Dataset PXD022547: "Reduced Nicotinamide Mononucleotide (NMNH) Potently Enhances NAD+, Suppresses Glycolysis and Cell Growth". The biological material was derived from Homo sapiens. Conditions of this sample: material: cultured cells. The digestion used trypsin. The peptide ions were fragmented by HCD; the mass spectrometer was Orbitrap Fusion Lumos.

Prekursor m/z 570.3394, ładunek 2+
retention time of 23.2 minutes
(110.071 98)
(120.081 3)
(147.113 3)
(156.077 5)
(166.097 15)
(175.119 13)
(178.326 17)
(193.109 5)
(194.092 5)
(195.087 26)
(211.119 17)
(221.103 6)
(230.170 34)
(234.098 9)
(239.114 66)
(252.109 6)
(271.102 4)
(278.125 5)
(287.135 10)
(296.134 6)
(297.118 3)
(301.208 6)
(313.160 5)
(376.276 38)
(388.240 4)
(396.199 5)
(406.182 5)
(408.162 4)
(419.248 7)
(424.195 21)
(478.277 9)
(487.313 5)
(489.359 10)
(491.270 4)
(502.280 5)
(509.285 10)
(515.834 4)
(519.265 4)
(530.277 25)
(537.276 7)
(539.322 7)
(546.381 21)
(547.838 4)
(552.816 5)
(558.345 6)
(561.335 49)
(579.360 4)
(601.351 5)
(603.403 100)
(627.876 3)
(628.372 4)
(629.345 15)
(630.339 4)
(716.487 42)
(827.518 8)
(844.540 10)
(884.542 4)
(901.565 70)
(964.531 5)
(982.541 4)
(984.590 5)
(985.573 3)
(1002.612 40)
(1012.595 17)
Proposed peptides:
1. HTGQIGGLK(tmt)	very high, 99%
Chemical formula: C47[13C]4H87N14[15N]O14; Mass error: -1.7 ppm; Bonds covered: 8 of 8; Protein: Threonine--tRNA ligase, mitochondrial (TARS2, Q9BW92); Location: 247-255; Observed mass: 1138.664 Da; Stretches of unproven order: none
Interpreted peaks:
(110.071 98) "imm(H)"
(120.081 3) "n/a"
(147.113 3) "n/a"
(156.077 5) "n/a"
(166.097 15) "n/a"
(175.119 13) "n/a"
(178.326 17) "n/a"
(193.109 5) "n/a"
(194.092 5) "n/a"
(195.087 26) "n/a"
(211.119 17) "a2"
(221.103 6) "b2-H2O"
(230.170 34) "intact tag"
(234.098 9) "n/a"
(239.114 66) "b2"
(252.109 6) "n/a"
(271.102 4) "n/a"
(278.125 5) "b3-H2O"
(287.135 10) "internal-TGQ"
(296.134 6) "b3"
(297.118 3) "n/a"
(301.208 6) "n/a"
(313.160 5) "n/a"
(376.276 38) "y1"
(388.240 4) "n/a"
(396.199 5) "a4"
(406.182 5) "b4-H2O"
(408.162 4) "n/a"
(419.248 7) "n/a"
(424.195 21) "b4"
(478.277 9) "n/a"
(487.313 5) "n/a"
(489.359 10) "y2"
(491.270 4) "n/a"
(502.280 5) "n/a"
(509.285 10) "a5"
(515.834 4) "n/a"
(519.265 4) "b5-H2O"
(530.277 25) "n/a"
(537.276 7) "b5"
(539.322 7) "n/a"
(546.381 21) "y3"
(547.838 4) "n/a"
(552.816 5) "n/a"
(558.345 6) "n/a"
(561.335 49) "parent-H2O 2+"
(579.360 4) "n/a"
(601.351 5) "n/a"
(603.403 100) "y4"
(627.876 3) "n/a"
(628.372 4) "n/a"
(629.345 15) "n/a"
(630.339 4) "n/a"
(716.487 42) "y5"
(827.518 8) "y6-NH3"
(844.540 10) "y6"
(884.542 4) "y7-NH3"
(901.565 70) "y7"
(964.531 5) "n/a"
(982.541 4) "n/a"
(984.590 5) "n/a"
(985.573 3) "n/a"
(1002.612 40) "y8"
(1012.595 17) "n/a"